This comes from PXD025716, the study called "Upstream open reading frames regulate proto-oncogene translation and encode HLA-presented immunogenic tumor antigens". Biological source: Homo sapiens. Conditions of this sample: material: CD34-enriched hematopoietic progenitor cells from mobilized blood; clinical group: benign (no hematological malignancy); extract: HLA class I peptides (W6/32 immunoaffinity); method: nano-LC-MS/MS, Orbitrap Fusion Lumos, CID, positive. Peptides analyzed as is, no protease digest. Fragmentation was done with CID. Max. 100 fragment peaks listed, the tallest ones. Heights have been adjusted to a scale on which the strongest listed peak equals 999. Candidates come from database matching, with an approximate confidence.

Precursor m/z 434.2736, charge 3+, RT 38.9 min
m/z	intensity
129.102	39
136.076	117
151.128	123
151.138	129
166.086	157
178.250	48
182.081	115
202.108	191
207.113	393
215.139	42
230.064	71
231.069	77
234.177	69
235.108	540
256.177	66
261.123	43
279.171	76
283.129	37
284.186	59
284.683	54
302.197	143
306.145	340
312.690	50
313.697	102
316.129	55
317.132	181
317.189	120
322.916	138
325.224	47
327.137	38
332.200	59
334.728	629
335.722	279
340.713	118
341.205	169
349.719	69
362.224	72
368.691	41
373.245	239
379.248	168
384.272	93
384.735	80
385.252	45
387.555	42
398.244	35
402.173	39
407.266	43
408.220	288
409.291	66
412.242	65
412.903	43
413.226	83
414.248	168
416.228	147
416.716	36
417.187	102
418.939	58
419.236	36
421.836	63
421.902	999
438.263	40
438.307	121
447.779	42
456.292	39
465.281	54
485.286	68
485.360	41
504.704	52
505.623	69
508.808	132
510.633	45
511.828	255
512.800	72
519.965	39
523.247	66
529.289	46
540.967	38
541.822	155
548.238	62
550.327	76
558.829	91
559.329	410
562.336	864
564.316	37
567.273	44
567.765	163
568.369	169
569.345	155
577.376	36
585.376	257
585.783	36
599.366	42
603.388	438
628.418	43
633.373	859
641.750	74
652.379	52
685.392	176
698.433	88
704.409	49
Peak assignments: y1 +F (166.086), y2 +L (279.171), y3 +K (407.266), y5 +PV (603.388), y5^2 (302.197), b2 +RV (256.177), b3 +K (384.272), b5 +TN (599.366), b6 +V (698.433), b6^2 (349.719), b7^2 +P (398.244), b8^2 +V (447.779), b9^2 +K (511.828), b10^2 +L (568.369), b6-18^2 (340.713), b6-17^2 (341.205)
Possible sequences:
- RVKTNVPVKLF	90%
Mods: none
Formula: C61H105N17O14
Calculated monoisotopic mass: 1299.8027 Da
Precursor error: -2.9 ppm
Bond coverage: 8 of 10
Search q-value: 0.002
Protein match: RNA-binding protein Raly (RALY, Q9UKM9)
Species: Homo sapiens
Measured neutral mass: 1299.799 Da